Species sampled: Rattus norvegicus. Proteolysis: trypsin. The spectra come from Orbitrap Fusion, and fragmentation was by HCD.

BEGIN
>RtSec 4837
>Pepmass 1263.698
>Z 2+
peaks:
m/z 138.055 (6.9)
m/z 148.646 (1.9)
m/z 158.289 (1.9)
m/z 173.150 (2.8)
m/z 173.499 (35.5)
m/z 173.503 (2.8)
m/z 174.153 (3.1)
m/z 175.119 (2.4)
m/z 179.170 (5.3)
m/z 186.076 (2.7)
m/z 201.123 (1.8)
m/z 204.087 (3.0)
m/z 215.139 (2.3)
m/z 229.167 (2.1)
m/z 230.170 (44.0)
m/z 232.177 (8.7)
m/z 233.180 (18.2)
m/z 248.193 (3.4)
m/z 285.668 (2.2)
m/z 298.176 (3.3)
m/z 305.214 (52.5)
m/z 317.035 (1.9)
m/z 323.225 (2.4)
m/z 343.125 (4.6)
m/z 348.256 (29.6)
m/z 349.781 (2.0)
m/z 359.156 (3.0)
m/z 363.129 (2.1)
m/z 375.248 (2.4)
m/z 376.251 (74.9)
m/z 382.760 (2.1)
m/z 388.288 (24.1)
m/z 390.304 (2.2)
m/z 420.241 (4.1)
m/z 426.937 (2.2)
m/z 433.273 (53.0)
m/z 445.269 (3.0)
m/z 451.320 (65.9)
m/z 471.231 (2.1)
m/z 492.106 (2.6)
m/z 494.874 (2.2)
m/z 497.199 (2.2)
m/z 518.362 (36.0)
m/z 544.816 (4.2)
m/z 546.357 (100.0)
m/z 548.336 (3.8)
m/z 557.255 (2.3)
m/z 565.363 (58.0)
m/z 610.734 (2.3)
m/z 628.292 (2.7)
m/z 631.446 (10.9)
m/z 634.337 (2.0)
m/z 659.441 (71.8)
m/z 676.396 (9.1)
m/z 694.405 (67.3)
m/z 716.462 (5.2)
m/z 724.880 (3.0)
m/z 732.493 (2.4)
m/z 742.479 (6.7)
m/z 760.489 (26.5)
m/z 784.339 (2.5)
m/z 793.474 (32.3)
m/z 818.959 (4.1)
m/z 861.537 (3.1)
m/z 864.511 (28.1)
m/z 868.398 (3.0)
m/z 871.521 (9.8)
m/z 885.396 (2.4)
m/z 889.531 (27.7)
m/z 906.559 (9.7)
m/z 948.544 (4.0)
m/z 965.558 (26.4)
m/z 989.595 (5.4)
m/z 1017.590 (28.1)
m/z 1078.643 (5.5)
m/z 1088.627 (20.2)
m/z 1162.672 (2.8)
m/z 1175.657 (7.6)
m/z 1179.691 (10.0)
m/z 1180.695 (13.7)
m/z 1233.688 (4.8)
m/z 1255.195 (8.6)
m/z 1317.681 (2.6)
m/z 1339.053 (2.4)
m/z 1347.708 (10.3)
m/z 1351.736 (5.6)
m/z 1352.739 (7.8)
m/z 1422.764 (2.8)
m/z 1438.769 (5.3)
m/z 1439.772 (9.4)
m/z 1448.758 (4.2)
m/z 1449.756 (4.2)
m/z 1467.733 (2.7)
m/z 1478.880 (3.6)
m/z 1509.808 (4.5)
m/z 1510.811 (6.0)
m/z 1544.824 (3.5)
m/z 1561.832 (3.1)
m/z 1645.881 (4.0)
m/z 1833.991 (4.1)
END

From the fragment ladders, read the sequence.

Converting the precursor at m/z 1263.698 (2+) to neutral mass gives 2525.381 Da.

y ions read from the C-terminal end; the starting point is water plus a proton (19.018):
y1 451.320: +432.302 = K(+304.21)
y2 565.363: +114.043 = N
y3 694.405: +129.042 = E
y4 793.474: +99.069 = V
y5 864.511: +71.037 = A
y6 965.558: +101.047 = T
y7 1078.643: +113.085 = L/I
y8 1179.691: +101.048 = T
y10 1351.736: +172.045 = a gap that fits D + G (order open)
y11 1438.769: +87.033 = S
y12 1509.808: +71.039 = A
Whole peptide (MH+) minus the last y ion: 1016.58 = a gap (residues unknown)

Series: b; read from: N-terminus; start: a proton (1.007):
b1 376.251: +375.244 = A with the terminal +304.21
b2 433.273: +57.022 = G
b3 546.357: +113.084 = L/I
b4 659.441: +113.084 = L/I
b5 760.489: +101.048 = T
b6 889.531: +129.042 = E
b7 1017.590: +128.059 = Q
b8 1088.627: +71.037 = A
b9 1175.657: +87.030 = S
b11 1347.708: +172.051 = a gap that fits D + G (order open)
b12 1448.758: +101.050 = T
b13 1561.832: +113.074 = L/I

Putting the steps together: [TMTpro]-AGLLTEQAS[172.051]TLTAVENK[TMTpro]. This is not a full sequence. Mass does not tell L from I, so L stands for either.

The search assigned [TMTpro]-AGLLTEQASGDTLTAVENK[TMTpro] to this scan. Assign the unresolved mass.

Gap 172.051 -> GD (172.048)
The whole peptide comes to 2525.383 Da, against 2525.381 measured.

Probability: 0.99
Annotated peaks: 215.139 -> internal LT; 305.214 -> tag ion; 348.256 -> a1; 359.156 -> internal TEQ; 376.251 -> b1; 433.273 -> b2; 451.320 -> y1; 518.362 -> a3; 546.357 -> b3; 548.336 -> y2-NH3; 565.363 -> y2; 631.446 -> a4; 659.441 -> b4; 676.396 -> y3-H2O; 694.405 -> y3; 732.493 -> a5; 742.479 -> b5-H2O; 760.489 -> b5; 793.474 -> y4; 861.537 -> a6; 864.511 -> y5; 871.521 -> b6-H2O; 889.531 -> b6; 965.558 -> y6; 989.595 -> a7; 1017.590 -> b7; 1078.643 -> y7; 1088.627 -> b8; 1162.672 -> y8-NH3; 1175.657 -> b9; 1179.691 -> y8; 1180.695 -> y8 13C; 1255.195 -> precursor-NH3^2; 1347.708 -> b11; 1351.736 -> y10; 1352.739 -> y10 13C; 1438.769 -> y11; 1448.758 -> b12; 1449.756 -> b12 13C; 1509.808 -> y12; 1510.811 -> y12 13C; 1544.824 -> b13-NH3; 1561.832 -> b13